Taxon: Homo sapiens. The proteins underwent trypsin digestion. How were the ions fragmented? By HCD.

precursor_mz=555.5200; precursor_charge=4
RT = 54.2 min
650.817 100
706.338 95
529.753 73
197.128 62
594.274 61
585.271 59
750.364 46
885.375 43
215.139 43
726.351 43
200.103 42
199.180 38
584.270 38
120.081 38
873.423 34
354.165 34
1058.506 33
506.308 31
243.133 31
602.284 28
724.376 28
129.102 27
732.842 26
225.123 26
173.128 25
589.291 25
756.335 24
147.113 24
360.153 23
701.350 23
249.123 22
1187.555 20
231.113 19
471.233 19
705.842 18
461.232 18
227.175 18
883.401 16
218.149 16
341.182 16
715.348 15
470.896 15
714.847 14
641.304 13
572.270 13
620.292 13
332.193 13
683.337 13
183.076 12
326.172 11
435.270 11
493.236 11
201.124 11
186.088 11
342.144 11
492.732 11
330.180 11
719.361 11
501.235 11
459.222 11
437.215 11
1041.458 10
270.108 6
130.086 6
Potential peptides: {"ELEFTVAQLEGQFHQENAK at M+1": "75%", "ELEFTVAQ[+0.9840]LEGQFHQENAK": "15%"}
The 1 Da shift has two readings: isotope or deamidation.
Protein: KN motif and ankyrin repeat domain-containing protein 4 (KANK4, Q5T7N3) | Residues: 386-404 | Protein's organism: Homo sapiens | Neutral mass: 2218.051 Da (M+1 peak)
Peak labels, assuming the first: {"immonium F": 120.081, "y(1)-H2O": 129.102, "y(1)-NH3": 130.086, "y(1)": 147.113, "internal GQ": 186.088, "internal AQ": 200.103, "y(2)-NH3": 201.124, "a(2)": 215.139, "y(2)": 218.149, "b(2)-H2O": 225.123, "internal FT-H2O": 231.113, "b(2)": 243.133, "internal FT": 249.123, "y(3)": 332.193, "b(3)-H2O": 354.165, "y(7)++": 437.215, "y(4)": 461.232, "y(8)-NH3++": 492.732, "y(8)-NH3++ isotope": 493.236, "y(9)++": 529.753, "y(5)-NH3": 572.270, "y(10)-H2O++": 585.271, "y(5)": 589.291, "y(10)++": 594.274, "b(5)-H2O": 602.284, "b(5)": 620.292, "y(11)++": 650.817, "b(6)-H2O": 701.350, "y(12)-H2O++": 705.842, "y(12)-NH3++": 706.338, "y(12)++": 714.847, "y(12)++ isotope": 715.348, "b(6)": 719.361, "y(6)": 726.351, "y(13)++": 750.364, "y(7)": 873.423, "y(9)": 1058.506, "y(10)": 1187.555}